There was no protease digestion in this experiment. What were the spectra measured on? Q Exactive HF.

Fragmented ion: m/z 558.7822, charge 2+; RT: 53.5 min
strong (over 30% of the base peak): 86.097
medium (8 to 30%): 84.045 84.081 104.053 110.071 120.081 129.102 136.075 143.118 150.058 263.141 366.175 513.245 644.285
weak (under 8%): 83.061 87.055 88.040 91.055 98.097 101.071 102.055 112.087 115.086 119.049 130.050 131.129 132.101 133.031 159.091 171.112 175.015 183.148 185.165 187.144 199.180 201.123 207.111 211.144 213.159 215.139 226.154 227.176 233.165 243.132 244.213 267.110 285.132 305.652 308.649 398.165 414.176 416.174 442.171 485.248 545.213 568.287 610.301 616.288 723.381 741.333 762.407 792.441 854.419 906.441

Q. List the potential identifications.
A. VEHFMPILM (very high)

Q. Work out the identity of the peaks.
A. 86.097 [L/I immonium] | 150.058 [y1] | 120.081 [F immonium] | 110.071 [H immonium] | 644.285 [b5] | 104.053 [M immonium] | 366.175 [b3] | 513.245 [b4] | 84.045 [E-H2O immonium] | 263.141 [y2] | 183.148 [internal-PI-CO] | 102.055 [E immonium] | 285.132 [internal-HF] | 267.110 [internal-EH] | 485.248 [a4] | 854.419 [b7] | 741.333 [b6] | 211.144 [internal-PI] | 199.180 [internal-IL-CO] | 414.176 [internal-EHF] | 616.288 [a5] | 416.174 [internal-HFM] | 545.213 [internal-EHFM] | 201.123 [a2] | 227.176 [internal-IL]

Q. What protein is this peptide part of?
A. AP-1 complex subunit mu-1 (AP1M1, Q9BXS5), residues 30 to 38.

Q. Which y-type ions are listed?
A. y1 and y2.

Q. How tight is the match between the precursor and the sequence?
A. m/z calculated: 558.7827. Resulting error: -0.8 ppm.